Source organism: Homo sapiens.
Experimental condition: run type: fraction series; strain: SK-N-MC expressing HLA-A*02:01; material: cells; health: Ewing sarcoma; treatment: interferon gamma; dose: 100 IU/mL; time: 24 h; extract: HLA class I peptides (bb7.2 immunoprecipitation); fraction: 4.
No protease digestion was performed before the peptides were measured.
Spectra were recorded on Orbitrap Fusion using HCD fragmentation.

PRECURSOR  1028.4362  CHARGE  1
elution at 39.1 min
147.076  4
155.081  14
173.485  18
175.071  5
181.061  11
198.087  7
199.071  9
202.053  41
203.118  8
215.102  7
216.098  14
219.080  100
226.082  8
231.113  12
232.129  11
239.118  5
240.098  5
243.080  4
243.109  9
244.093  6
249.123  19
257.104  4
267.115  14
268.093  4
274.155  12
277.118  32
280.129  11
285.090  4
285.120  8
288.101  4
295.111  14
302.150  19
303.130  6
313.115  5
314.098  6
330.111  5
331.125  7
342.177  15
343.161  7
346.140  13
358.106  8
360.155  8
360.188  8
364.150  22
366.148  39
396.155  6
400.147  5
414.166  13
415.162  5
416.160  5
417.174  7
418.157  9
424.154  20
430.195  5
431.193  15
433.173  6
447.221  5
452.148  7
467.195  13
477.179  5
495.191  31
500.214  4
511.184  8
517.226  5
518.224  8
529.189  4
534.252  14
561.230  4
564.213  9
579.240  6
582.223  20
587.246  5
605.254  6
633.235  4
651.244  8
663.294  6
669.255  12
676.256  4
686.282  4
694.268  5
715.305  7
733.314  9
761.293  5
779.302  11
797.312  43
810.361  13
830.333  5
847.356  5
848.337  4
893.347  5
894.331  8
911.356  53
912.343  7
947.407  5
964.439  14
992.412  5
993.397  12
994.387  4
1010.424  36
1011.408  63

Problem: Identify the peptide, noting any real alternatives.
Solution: {"AM(+15.99)FESSQNV": "99%"}

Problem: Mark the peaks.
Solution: y2 +NV (232.129), y3 +Q (360.188), y4 +S (447.221), y5 +S (534.252), y6 +E (663.294), y7 +F (810.361), b2 +AM(+15.99) (219.080), b3 +F (366.148), b4 +E (495.191), b5 +S (582.223), b6 +S (669.255), b7 +Q (797.312), b8 +N (911.356), y3-H2O (342.177), y4-NH3 (430.195), y5-NH3 (517.226), b2-CH4SO (155.081), b3-CH4SO (302.150), b4-CH4SO (431.193), b4-H2O (477.179), b5-CH4SO (518.224), b5-H2O (564.213), b6-CH4SO (605.254), b6-H2O (651.244), b7-CH4SO (733.314), b7-H2O (779.302), b8-CH4SO (847.356), b8-H2O (893.347), b8-NH3 (894.331), a4 (467.195), precursor-CH4SO (964.439), precursor-H2O (1010.424), precursor-NH3 (1011.408), int SS-CO (147.076), int SS (175.071), int SQ-H2O (198.087), int SQ (216.098), int QN (243.109), int FE-CO (249.123), int M(+15.99)F-CO (267.115), int FE (277.118), int SSQ-H2O (285.120), int M(+15.99)F (295.111), int SSQ (303.130), int FES-H2O (346.140), int FES (364.150), int SSQN (417.174), int M(+15.99)FE (424.154), int M(+15.99)FES (511.184)

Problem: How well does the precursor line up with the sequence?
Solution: The error is +0.8 ppm, given a calculated m/z of 1028.4353.

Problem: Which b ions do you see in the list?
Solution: b2, b3, b4, b5, b6, b7 and b8.